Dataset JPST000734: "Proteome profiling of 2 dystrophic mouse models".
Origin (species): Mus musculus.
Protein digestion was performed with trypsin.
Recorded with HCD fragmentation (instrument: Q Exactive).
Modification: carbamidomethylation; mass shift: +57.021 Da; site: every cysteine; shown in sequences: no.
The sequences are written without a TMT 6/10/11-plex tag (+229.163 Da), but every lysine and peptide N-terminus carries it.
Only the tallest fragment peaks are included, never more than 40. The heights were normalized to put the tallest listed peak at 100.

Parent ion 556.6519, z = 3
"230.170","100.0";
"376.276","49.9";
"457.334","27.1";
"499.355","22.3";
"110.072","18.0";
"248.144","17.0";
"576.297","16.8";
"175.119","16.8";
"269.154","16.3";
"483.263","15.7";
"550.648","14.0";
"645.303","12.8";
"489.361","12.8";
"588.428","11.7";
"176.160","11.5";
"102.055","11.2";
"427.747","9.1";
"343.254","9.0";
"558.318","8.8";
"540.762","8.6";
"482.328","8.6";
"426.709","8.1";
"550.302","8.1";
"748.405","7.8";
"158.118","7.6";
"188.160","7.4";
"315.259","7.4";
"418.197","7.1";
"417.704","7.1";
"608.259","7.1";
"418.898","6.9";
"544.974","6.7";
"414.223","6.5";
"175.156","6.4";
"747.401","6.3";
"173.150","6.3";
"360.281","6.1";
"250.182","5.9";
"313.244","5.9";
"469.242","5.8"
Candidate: IREGEVEVLK + a calcium ion in place of two protons (+37.947 Da) (site open) - 0.90
Protein: Caveolae-associated protein 1 (Cavin1, O54724) | Location: 330-339 | Taxon: Mus musculus | Neutral mass: 1666.934 Da
Matched peaks: 230.170 whole tag, 376.276 y1, 499.355 b2, 576.297 y8-H2O 2+, 483.263 y6-H2O 2+, 550.648 p-H2O 3+, 489.361 y2, 588.428 y3, 102.055 imm E, 427.747 y5 2+, 343.254 b1, 540.762 b7 2+, 482.328 b2-NH3, 315.259 a1, 250.182 b2 2+